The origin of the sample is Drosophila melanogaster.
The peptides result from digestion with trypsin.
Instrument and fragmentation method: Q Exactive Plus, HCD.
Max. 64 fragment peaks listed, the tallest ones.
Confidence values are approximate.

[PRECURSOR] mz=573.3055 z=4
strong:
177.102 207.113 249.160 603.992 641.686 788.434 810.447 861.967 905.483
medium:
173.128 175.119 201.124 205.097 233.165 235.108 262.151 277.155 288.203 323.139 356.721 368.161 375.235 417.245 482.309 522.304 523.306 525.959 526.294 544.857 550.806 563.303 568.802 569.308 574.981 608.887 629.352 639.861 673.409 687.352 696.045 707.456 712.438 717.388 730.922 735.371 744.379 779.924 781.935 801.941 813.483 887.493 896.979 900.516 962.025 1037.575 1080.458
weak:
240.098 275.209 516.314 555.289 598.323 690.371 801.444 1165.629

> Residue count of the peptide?
The peptide is 19 residues long.

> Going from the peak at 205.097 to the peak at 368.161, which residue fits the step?
Taking the difference yields 163.064, in agreement with tyrosine (Y), residue mass 163.063.

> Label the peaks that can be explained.
175.119 y1 | 288.203 y2 | 482.309 y4 | 707.456 y6 | 544.857 y9^2+ | 608.887 y10^2+ | 673.409 y11^2+ | 730.922 y12^2+ | 788.434 y13^2+ | 525.959 y13^3+ | 861.967 y14^2+ | 574.981 y14^3+ | 905.483 y15^2+ | 603.992 y15^3+ | 962.025 y16^2+ | 641.686 y16^3+ | 696.045 y17^3+ | 205.097 b2 | 368.161 b3 | 779.924 y13-17^2+ | 896.979 y15-17^2+ | 177.102 a2 | 568.802 precursor-18^4+ | 173.128 internal IS-28 | 201.124 internal IS | 207.113 internal SF-28 | 235.108 internal SF | 249.160 internal YI-28 | 277.155 internal YI | 526.294 y13^3+ 13C

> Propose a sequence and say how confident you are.
  GFYISFDDEQPKRPKPPLR (almost certain, 99%)
Probable second peptide in the scan: VGGNLIQHSTPVVELR, charge 3, m/z 573.66; its peaks: 417.245 y3 | 516.314 y4 | 712.438 y6 | 813.483 y7 | 900.516 y8 | 1037.575 y9 | 1165.629 y10